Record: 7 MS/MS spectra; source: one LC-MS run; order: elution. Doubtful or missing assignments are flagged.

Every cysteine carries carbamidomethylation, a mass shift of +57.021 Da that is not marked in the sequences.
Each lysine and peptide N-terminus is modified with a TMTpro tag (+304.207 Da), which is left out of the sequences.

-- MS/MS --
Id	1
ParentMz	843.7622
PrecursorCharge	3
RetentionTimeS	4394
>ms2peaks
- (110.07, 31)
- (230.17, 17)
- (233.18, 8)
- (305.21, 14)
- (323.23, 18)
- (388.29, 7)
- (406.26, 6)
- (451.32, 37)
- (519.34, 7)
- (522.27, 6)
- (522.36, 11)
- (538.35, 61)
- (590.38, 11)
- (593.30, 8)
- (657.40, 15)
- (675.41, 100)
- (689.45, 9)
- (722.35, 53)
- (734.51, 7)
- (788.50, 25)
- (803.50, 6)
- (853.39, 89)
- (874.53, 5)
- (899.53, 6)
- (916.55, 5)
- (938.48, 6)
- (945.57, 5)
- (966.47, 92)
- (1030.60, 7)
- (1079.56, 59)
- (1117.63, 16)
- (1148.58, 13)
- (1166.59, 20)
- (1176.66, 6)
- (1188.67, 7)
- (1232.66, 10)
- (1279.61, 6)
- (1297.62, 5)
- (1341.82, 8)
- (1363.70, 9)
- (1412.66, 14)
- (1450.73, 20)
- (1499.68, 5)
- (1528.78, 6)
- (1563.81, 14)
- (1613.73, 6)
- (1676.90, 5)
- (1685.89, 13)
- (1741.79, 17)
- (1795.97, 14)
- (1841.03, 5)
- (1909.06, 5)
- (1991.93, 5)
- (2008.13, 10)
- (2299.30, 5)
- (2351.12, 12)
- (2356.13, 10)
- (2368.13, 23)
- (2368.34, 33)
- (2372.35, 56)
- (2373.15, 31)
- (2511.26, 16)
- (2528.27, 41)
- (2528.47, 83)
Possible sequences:
1. GCAEMIISMDSNQIHSK: 99%
From protein: 85/88 kDa calcium-independent phospholipase A2 (Pla2g6, P97570)
Explained peaks:
m/z 451.32: y1+
m/z 538.35: y2+
m/z 675.41: y3+
m/z 788.50: y4+
m/z 916.55: y5+
m/z 1030.60: y6+
m/z 1117.63: y7+
m/z 1232.66: y8+
m/z 1363.70: y9+
m/z 1450.73: y10+
m/z 1563.81: y11+
m/z 1676.90: y12+
m/z 522.27: b2+
m/z 593.30: b3+
m/z 722.35: b4+
m/z 853.39: b5+
m/z 966.47: b6+
m/z 1079.56: b7+
m/z 1166.59: b8+
m/z 1297.62: b9+
m/z 1412.66: b10+
m/z 1499.68: b11+
m/z 1613.73: b12+
m/z 1741.79: b13+
m/z 1991.93: b15+
m/z 657.40: y3-H2O+
m/z 899.53: y5-NH3+
m/z 1148.58: b8-H2O+
m/z 1279.61: b9-H2O+
m/z 938.48: a6+
m/z 110.07: imm. H
m/z 305.21: tag ion

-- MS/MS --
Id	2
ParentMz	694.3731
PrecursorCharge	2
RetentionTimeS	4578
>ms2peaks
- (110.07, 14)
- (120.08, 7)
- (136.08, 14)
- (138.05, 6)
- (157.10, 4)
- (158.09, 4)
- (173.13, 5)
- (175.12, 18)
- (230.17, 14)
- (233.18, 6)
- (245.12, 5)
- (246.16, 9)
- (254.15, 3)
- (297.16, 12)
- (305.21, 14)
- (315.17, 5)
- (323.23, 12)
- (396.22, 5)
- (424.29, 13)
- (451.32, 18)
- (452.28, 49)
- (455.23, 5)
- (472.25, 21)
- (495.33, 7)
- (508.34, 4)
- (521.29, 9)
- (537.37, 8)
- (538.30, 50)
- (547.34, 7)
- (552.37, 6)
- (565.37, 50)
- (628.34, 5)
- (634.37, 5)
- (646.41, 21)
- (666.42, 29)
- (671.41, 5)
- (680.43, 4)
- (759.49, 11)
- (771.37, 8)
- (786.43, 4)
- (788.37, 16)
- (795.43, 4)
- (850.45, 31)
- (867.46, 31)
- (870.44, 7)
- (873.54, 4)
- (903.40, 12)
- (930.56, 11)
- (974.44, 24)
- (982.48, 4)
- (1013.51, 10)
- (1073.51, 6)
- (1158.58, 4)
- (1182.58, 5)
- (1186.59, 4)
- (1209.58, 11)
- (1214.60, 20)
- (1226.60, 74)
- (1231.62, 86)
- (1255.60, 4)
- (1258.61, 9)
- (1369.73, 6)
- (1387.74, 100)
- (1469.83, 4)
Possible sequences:
1. TDLTDYLSR: 99%
From protein: Cytochrome b-c1 complex subunit 1, mitochondrial (Uqcrc1, Q68FY0)
Explained peaks:
m/z 175.12: y1+
m/z 538.30: y4+
m/z 867.46: y7+
m/z 982.48: y8+
m/z 521.29: b2+
m/z 634.37: b3+
m/z 850.45: b5+
m/z 1013.51: b6+
m/z 158.09: y1-NH3+
m/z 245.12: y2-NH3+
m/z 1387.74: p+
m/z 136.08: imm. Y
m/z 305.21: tag ion

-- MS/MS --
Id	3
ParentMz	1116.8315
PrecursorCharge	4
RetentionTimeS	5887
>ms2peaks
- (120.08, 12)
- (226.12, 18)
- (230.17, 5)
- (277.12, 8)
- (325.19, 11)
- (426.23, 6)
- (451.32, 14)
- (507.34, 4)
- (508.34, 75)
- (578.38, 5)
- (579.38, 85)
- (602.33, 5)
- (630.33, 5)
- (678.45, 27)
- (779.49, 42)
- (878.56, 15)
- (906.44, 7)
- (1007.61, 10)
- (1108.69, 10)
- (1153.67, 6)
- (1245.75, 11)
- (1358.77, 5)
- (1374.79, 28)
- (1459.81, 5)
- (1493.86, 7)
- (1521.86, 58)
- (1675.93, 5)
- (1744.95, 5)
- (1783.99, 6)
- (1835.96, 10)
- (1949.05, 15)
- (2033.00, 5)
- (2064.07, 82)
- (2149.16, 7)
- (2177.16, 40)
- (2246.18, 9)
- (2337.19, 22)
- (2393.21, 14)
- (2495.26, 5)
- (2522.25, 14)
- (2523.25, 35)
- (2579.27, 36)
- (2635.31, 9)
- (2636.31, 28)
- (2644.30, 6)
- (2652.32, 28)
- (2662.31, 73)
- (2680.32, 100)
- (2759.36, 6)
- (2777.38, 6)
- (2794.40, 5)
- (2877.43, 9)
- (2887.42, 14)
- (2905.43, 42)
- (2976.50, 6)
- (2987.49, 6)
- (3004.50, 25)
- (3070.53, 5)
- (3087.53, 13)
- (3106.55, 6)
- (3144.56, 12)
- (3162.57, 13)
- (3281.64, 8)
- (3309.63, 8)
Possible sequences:
1. EKLEHEFPGCLDICGEGTPQVTGFFEVTVAGK: 99%
From protein: Selenoprotein W (Selenow, P63301)
Explained peaks:
m/z 451.32: y1+
m/z 508.34: y2+
m/z 579.38: y3+
m/z 678.45: y4+
m/z 779.49: y5+
m/z 878.56: y6+
m/z 1007.61: y7+
m/z 1358.77: y10+
m/z 1459.81: y11+
m/z 1783.99: y14+
m/z 1108.69: b4+
m/z 1245.75: b5+
m/z 1374.79: b6+
m/z 1521.86: b7+
m/z 1675.93: b9+
m/z 1835.96: b10+
m/z 1949.05: b11+
m/z 2064.07: b12+
m/z 2177.16: b13+
m/z 2337.19: b14+
m/z 2523.25: b16+
m/z 3106.55: b22+
m/z 2987.49: b21-H2O+
m/z 1493.86: a7+
m/z 2149.16: a13+
m/z 2495.26: a16+
m/z 226.12: PQ internal
m/z 277.12: EF internal
m/z 325.19: PQV internal
m/z 426.23: TPQV internal
m/z 630.33: PQVTGF internal
m/z 120.08: imm. F

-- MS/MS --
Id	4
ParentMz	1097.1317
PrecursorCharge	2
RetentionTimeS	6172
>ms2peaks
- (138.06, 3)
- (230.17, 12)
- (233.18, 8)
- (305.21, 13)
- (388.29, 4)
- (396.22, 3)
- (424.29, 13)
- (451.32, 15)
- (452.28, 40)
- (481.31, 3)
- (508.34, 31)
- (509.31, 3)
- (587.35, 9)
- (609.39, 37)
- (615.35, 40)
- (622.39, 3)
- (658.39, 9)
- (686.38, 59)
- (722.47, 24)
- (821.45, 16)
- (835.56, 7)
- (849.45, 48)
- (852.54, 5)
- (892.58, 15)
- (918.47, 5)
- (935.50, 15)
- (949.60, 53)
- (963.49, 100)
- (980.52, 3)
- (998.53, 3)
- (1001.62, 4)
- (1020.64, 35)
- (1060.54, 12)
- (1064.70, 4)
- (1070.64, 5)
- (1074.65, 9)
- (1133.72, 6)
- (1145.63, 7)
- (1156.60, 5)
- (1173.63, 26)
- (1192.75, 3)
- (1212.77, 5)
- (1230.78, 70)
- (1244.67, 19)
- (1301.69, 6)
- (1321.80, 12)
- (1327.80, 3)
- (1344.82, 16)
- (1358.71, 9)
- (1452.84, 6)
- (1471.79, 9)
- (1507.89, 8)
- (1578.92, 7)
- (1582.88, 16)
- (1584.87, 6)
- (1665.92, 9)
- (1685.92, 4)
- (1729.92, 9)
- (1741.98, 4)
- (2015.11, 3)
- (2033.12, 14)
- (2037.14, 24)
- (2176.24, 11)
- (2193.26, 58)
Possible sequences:
1. FYAYNPLAGGLLTGK: 99%
From protein: Aflatoxin B1 aldehyde reductase member 2 (Akr7a2, Q8CG45)
Explained peaks:
m/z 451.32: y1+
m/z 508.34: y2+
m/z 609.39: y3+
m/z 722.47: y4+
m/z 835.56: y5+
m/z 892.58: y6+
m/z 949.60: y7+
m/z 1020.64: y8+
m/z 1133.72: y9+
m/z 1230.78: y10+
m/z 1344.82: y11+
m/z 1507.89: y12+
m/z 1578.92: y13+
m/z 1741.98: y14+
m/z 452.28: b1+
m/z 615.35: b2+
m/z 686.38: b3+
m/z 849.45: b4+
m/z 963.49: b5+
m/z 1060.54: b6+
m/z 1173.63: b7+
m/z 1244.67: b8+
m/z 1301.69: b9+
m/z 1358.71: b10+
m/z 1471.79: b11+
m/z 1584.87: b12+
m/z 1685.92: b13+
m/z 1212.77: y10-H2O+
m/z 1327.80: y11-NH3+
m/z 1156.60: b7-NH3+
m/z 424.29: a1+
m/z 587.35: a2+
m/z 658.39: a3+
m/z 821.45: a4+
m/z 935.50: a5+
m/z 1145.63: a7+
m/z 2193.26: p+
m/z 396.22: NPLA internal
m/z 509.31: PLAGGL internal
m/z 305.21: tag ion

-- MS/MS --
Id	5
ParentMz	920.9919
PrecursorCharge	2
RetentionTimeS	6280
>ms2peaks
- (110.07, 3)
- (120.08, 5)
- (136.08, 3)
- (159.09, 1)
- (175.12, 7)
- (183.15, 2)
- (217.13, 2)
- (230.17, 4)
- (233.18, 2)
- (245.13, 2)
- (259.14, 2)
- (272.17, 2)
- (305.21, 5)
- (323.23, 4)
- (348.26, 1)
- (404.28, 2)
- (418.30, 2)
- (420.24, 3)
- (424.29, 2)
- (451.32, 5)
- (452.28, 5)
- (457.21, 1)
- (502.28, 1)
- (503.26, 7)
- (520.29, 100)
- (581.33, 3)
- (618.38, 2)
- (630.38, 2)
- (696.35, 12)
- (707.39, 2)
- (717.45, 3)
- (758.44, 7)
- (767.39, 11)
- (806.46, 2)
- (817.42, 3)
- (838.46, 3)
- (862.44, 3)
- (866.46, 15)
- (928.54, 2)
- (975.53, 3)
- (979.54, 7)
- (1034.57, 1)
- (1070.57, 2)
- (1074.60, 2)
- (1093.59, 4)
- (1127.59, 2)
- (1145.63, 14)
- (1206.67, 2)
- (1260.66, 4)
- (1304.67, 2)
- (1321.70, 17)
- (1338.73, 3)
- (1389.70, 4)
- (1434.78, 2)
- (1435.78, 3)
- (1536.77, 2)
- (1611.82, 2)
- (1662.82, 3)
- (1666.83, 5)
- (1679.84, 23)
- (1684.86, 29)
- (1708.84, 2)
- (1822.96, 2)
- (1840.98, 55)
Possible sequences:
1. FEDAVINLDPFTR: 99%
Explained peaks:
m/z 175.12: y1+
m/z 520.29: y4+
m/z 862.44: y7+
m/z 975.53: y8+
m/z 1074.60: y9+
m/z 1145.63: y10+
m/z 1260.66: y11+
m/z 1389.70: y12+
m/z 452.28: b1+
m/z 581.33: b2+
m/z 696.35: b3+
m/z 767.39: b4+
m/z 866.46: b5+
m/z 979.54: b6+
m/z 1093.59: b7+
m/z 1206.67: b8+
m/z 1321.70: b9+
m/z 259.14: y2-NH3+
m/z 502.28: y4-H2O+
m/z 503.26: y4-NH3+
m/z 1304.67: b9-NH3+
m/z 424.29: a1+
m/z 838.46: a5+
m/z 1840.98: p+
m/z 217.13: PF-CO internal
m/z 245.13: PF internal
m/z 120.08: imm. F
m/z 305.21: tag ion

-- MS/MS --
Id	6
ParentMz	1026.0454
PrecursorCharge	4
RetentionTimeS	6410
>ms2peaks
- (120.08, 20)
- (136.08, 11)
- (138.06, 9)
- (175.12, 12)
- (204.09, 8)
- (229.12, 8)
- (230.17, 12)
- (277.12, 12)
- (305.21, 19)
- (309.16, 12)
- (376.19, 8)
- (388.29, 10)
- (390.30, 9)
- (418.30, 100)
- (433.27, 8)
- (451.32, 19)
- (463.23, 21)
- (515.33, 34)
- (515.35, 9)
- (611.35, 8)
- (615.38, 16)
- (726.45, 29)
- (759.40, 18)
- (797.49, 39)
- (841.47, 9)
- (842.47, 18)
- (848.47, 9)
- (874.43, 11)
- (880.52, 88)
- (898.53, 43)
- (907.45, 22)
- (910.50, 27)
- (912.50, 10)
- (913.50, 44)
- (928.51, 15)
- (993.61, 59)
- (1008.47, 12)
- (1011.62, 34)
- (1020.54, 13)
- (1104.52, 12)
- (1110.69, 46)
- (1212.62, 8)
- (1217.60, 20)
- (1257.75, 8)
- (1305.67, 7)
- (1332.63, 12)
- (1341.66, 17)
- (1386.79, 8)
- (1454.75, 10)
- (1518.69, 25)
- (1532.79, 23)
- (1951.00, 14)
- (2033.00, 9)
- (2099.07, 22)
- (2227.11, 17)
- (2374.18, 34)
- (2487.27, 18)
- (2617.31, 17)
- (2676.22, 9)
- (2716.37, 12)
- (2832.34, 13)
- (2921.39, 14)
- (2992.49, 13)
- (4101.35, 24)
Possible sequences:
1. IPPNATLVFEVELFEFKGEDLTEDEDGGIIR: 99%
From protein: Peptidyl-prolyl cis-trans isomerase FKBP4 (Fkbp4, Q9QVC8)
Explained peaks:
m/z 175.12: y1+
m/z 515.33: y5+
m/z 759.40: y7+
m/z 874.43: y8+
m/z 1104.52: y10+
m/z 1217.60: y11+
m/z 1332.63: y12+
m/z 1518.69: y14+
m/z 1951.00: y15+
m/z 2227.11: y17+
m/z 2374.18: y18+
m/z 2487.27: y19+
m/z 418.30: b1+
m/z 515.35: b2+
m/z 726.45: b4+
m/z 797.49: b5+
m/z 898.53: b6+
m/z 1011.62: b7+
m/z 1110.69: b8+
m/z 1257.75: b9+
m/z 1386.79: b10+
m/z 880.52: b6-H2O+
m/z 993.61: b7-H2O+
m/z 390.30: a1+
m/z 229.12: EV internal
m/z 277.12: FE internal
m/z 309.16: PPN internal
m/z 376.19: VFE internal
m/z 120.08: imm. F
m/z 305.21: tag ion

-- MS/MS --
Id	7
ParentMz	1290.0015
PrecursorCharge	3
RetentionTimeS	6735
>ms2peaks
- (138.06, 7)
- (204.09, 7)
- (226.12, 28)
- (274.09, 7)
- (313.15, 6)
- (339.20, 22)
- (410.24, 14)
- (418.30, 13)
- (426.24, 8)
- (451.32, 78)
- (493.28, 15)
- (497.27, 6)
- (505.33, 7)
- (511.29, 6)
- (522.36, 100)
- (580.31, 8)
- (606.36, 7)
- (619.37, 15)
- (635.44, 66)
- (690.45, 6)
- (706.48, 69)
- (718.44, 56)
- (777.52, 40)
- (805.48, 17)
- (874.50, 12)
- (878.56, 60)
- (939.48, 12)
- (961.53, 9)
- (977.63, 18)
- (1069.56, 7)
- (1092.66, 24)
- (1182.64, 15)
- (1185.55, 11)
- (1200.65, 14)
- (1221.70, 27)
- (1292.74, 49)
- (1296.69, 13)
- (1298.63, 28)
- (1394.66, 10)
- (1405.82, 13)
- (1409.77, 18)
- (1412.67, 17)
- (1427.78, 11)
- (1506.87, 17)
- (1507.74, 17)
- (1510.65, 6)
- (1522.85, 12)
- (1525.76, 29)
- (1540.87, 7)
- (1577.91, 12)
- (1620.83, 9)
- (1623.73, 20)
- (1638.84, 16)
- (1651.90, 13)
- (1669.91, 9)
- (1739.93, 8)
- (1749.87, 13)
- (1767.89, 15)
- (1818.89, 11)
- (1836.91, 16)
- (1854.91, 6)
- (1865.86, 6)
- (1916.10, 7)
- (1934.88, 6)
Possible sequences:
1. LSNVSS[Phospho]SGS[Phospho]INLLESPQLATLAEDVTAALAK: 60%
2. LSNVSSS[Phospho]GS[Phospho]INLLESPQLATLAEDVTAALAK: 35%
From protein: Microtubule-associated protein 2 (Map2, P15146)
Explained peaks, assuming the first:
m/z 451.32: y1+
m/z 522.36: y2+
m/z 635.44: y3+
m/z 706.48: y4+
m/z 777.52: y5+
m/z 878.56: y6+
m/z 977.63: y7+
m/z 1092.66: y8+
m/z 1221.70: y9+
m/z 1292.74: y10+
m/z 1405.82: y11+
m/z 1506.87: y12+
m/z 1577.91: y13+
m/z 1916.10: y16+
m/z 418.30: b1+
m/z 505.33: b2+
m/z 619.37: b3+
m/z 718.44: b4+
m/z 805.48: b5+
m/z 1510.65: b11+
m/z 1623.73: b12+
m/z 1865.86: b14+
m/z 874.50: b6-H3PO4+
m/z 961.53: b7-H3PO4+
m/z 1185.55: b9-H3PO4+
m/z 1298.63: b10-H3PO4+
m/z 1412.67: b11-H3PO4+
m/z 1525.76: b12-H3PO4+
m/z 1638.84: b13-H3PO4+
m/z 1767.89: b14-H3PO4+
m/z 1854.91: b15-H3PO4+
m/z 1934.88: b15-H2O+
m/z 690.45: a4+
m/z 226.12: PQ internal
m/z 313.15: SPQ internal
m/z 339.20: PQL internal
m/z 410.24: PQLA internal
m/z 426.24: SPQL internal
m/z 511.29: PQLAT internal

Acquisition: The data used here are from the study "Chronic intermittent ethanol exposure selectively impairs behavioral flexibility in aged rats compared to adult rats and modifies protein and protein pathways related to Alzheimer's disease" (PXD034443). The biological source of the sample is Rattus norvegicus. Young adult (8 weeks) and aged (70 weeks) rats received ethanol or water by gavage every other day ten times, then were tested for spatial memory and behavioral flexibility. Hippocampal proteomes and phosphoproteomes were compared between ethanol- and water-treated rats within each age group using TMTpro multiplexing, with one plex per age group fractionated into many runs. Sample conditions: material: hippocampus; time: young adult (8 weeks old at start); tmt mix: ethanol gavage and water gavage rats; fraction: 2. The protease used was trypsin. Mass spectrometer used: Q Exactive HF.